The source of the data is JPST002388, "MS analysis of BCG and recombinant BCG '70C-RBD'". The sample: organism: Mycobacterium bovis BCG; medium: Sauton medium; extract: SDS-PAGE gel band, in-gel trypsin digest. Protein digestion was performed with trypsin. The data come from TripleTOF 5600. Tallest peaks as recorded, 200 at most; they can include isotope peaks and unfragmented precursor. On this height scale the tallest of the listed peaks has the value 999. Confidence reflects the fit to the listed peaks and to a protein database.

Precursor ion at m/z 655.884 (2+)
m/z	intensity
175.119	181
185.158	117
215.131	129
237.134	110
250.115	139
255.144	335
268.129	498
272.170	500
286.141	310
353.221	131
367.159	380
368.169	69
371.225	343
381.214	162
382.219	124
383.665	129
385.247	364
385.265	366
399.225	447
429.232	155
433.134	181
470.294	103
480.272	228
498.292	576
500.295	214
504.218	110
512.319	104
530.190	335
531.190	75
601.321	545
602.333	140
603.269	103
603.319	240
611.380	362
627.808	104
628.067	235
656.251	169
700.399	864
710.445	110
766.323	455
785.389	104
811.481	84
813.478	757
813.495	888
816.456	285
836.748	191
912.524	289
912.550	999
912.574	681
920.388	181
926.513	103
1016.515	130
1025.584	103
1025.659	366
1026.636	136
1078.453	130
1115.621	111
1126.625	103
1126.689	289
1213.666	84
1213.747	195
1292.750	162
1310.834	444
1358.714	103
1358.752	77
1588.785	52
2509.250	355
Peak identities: 175.12: y1, 272.17: y2, 601.32: y5, 700.40: y6, 813.48: y7, 912.55: y8, 1126.69: y10, 286.14: b3, 399.23: b4, 498.29: b5, 611.38: b6, 710.45: b7, 811.48: b8, 926.51: b9, 255.14: y2-NH3, 268.13: b3-H2O, 381.21: b4-H2O, 480.27: b5-H2O, 470.29: a5, 429.23: int. IVTD
Top candidate: PSTIVIVTDIPR
Assignment confidence: confident, 99%
PTMs: none
Monoisotopic mass: 1309.7606 Da
Backbone bonds with an ion: 10 of 11
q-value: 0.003
Observed mass: 1309.753 Da
Residues whose order the peaks leave open: P1-S2